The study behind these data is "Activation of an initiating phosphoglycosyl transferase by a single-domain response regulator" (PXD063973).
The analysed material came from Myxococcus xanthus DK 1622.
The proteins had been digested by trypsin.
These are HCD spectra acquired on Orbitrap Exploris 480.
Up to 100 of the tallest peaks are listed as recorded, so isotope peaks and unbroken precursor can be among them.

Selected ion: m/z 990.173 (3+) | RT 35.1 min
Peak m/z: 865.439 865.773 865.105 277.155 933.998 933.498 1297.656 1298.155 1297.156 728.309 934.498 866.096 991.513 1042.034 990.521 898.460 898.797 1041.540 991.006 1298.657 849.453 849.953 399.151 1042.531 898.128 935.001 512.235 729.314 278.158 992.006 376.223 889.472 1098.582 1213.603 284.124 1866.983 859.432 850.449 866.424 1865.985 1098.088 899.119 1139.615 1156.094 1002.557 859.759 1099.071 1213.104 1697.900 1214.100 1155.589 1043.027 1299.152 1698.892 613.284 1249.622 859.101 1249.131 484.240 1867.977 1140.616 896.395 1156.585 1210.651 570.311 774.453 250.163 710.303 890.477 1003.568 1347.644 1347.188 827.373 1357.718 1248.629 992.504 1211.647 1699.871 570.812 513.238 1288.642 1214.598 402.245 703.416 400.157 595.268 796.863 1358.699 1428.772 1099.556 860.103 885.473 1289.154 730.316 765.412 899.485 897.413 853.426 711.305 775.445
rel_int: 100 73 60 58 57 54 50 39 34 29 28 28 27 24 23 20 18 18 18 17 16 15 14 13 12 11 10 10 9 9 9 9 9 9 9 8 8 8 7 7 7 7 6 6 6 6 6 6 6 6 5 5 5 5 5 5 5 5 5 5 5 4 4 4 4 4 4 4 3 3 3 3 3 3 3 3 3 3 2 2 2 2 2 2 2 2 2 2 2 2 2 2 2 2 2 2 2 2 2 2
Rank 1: IYVPADDLTDPAPATAFAHLDATTVLNR
Posterior probability: 99%
Other possibilities: none
PTMs: none | Intensity explained: 79% | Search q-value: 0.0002 | Protein: ATP synthase subunit beta (atpD, Q1CX36) | Position in protein: 315-342 | Taxon: Myxococcus xanthus | Neutral mass: 2967.497 Da | Specificity: one end was not made by the enzyme
What each peak is: b_2 277.155; b_2 isotope 278.158; internal-PAD 284.124; b_3 376.223; internal-PADD 399.151; internal-PADD isotope 400.157; y_3 402.245; internal-PADDL 512.235; internal-PADDL isotope 513.238; y_10++ 570.311; y_10++ isotope 570.812; internal-PADDLT 613.284; y_6 703.416; y_14++ 765.412; y_7 774.453; y_16++ 849.453; y_16++ isotope 849.953; y_16++ 2nd isotope 850.449; y_25+++ 865.105; y_25+++ isotope 865.439; y_25+++ 2nd isotope 865.773; y_8 889.472; y_8 isotope 890.477; y_26+++ 898.128; y_26+++ isotope 898.460; y_26+++ 2nd isotope 898.797; y_18++ 933.498; y_18++ isotope 933.998; y_18++ 2nd isotope 934.498; y_18++ 3rd isotope 935.001; y_9 1002.557; y_9 isotope 1003.568; y_20++ 1041.540; y_20++ isotope 1042.034; y_20++ 2nd isotope 1042.531; y_20++ 3rd isotope 1043.027; y_21++ 1098.088; y_21++ isotope 1098.582; y_10 1139.615; y_10 isotope 1140.616; y_22++ 1155.589; y_22++ isotope 1156.094; y_22++ 2nd isotope 1156.585; y_11 1210.651; y_11 isotope 1211.647; y_23++ 1213.104; y_23++ isotope 1213.603; y_23++ 2nd isotope 1214.100; y_23++ 3rd isotope 1214.598; y_24++ 1248.629; y_24++ isotope 1249.131; y_24++ 2nd isotope 1249.622; y_25++ 1297.156; y_25++ isotope 1297.656; y_25++ 2nd isotope 1298.155; y_25++ 3rd isotope 1298.657; y_12 1357.718; y_13 1428.772; y_16 1697.900; y_16 isotope 1698.892; y_18 1865.985; y_18 isotope 1866.983; y_18 2nd isotope 1867.977